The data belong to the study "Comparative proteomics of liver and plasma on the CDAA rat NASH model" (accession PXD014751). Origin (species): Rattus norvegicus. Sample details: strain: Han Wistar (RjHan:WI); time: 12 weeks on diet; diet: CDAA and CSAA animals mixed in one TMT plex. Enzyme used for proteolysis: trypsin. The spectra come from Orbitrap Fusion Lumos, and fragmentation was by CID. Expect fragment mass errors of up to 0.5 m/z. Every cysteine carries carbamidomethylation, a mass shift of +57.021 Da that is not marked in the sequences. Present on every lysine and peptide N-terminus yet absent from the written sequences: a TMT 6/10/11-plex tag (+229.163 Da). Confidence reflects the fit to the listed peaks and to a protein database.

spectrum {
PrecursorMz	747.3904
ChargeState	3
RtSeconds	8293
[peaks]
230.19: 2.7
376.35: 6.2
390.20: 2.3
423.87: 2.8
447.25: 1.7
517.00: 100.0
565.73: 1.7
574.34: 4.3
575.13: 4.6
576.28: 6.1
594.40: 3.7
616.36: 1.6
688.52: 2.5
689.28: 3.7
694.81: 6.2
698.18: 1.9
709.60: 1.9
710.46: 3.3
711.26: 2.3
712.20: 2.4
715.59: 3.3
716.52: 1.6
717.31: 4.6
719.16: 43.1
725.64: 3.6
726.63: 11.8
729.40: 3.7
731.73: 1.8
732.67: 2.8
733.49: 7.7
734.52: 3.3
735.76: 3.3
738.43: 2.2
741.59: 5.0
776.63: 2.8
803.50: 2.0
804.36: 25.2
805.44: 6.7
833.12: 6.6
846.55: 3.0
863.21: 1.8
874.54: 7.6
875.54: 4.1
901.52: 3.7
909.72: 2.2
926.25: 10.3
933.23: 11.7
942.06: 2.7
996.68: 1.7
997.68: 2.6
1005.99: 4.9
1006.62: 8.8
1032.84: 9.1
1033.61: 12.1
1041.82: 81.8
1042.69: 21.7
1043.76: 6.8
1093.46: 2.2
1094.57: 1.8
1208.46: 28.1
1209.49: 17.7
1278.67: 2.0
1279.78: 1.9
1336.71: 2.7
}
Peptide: CGEIDCEDWIKK (prob. 0.99)
Modifications: only the fixed ones
Chemical formula: C89[13C]12H161N20[15N]3O29S2
Calculated monoisotopic mass: 2239.1586 Da
Precursor mass error: -4.1 ppm
Backbone bonds with an ion: 10 of 11
Measured neutral mass: 2239.149 Da
Peaks accounted for: y4(2+) 517.00; y7(2+) 719.16; b8 1208.46; b5 804.36; b8 13C 1209.49; b11(2+) 933.23; y11(2+) 926.25; y4 1032.84; y2 733.49; b5 13C 805.44; y9(2+) 833.12; y1 376.35; b3 576.28; y5(2+) 574.34; y2 13C 734.52; y2-H2O 715.59; y3 846.55; y8(2+) 776.63; y3(2+) 423.87; b1 390.20; b7 1093.46; b7 13C 1094.57; b2 447.25; y2-H2O 13C 716.52